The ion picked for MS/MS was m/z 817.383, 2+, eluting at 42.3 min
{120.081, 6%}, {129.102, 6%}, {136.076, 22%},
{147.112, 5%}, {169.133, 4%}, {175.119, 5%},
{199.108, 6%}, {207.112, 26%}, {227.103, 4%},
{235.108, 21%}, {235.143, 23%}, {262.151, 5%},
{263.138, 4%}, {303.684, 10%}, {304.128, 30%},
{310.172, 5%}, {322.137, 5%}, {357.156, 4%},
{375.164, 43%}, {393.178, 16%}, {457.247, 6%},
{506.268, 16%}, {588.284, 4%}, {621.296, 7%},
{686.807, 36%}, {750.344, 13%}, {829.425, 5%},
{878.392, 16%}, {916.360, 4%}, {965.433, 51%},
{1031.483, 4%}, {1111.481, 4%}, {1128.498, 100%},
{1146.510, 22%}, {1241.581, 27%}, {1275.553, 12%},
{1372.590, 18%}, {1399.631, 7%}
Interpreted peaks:
175.119	y1
262.151	y2
621.296	y5
750.344	y6
878.392	y7
965.433	y8
1399.631	y12
235.108	b2
322.137	b3
393.178	b4
506.268	b5
1128.498	b10
1241.581	b11
1372.590	b12
1111.481	y9-17
304.128	b3-18
375.164	b4-18
207.112	a2
120.081	immonium F
136.076	immonium Y
First choice: SFSAIYSQEDLMSR, probability 0.99
PTMs: none; Calculated mass: 1632.7454 Da; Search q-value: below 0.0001; Order not shown by the fragments: S1-F2

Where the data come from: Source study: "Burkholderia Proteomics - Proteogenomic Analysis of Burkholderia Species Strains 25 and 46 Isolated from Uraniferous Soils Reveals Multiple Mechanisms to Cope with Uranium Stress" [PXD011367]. organism=Burkholderia sp. H5.7(2011). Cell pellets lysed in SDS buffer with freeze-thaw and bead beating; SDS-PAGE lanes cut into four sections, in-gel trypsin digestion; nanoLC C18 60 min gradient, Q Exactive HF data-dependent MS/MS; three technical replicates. For digestion, trypsin was used.